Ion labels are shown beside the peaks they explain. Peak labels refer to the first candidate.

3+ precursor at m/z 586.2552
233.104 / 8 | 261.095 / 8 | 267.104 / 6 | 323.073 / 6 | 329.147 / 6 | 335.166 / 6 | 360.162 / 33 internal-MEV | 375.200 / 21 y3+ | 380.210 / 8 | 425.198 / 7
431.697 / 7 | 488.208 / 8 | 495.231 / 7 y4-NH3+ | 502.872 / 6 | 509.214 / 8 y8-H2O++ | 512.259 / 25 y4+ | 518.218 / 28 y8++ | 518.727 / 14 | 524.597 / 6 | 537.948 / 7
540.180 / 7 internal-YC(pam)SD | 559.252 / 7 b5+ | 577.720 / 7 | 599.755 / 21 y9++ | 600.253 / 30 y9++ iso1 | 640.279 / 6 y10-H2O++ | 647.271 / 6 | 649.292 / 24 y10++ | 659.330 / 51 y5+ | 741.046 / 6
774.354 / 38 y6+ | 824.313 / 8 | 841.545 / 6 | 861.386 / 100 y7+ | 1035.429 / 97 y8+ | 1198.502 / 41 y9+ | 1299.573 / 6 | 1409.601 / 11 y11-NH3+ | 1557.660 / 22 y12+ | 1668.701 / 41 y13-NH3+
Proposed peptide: AQMEVYC(pam)SDFHAER, confident, 99%
Chemical formula: C74H109N21O25S2
Monoisotopic mass: 1755.7345 Da
Mass error: +5.3 ppm
Share of listed intensity explained: 81%
Species: Homo sapiens
Neutral mass: 1755.744 Da
Stretches of unproven order: A1-Q2, M3-E4, A12-R14

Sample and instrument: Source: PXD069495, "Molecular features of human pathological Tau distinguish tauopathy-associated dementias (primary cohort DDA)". This one is from Homo sapiens. Sample conditions: material: cerebral cortex; clinical group: Alzheimer disease; extract: sarkosyl-insoluble fraction. Digestion enzyme: trypsin. Note that the instrument was timsTOF Pro.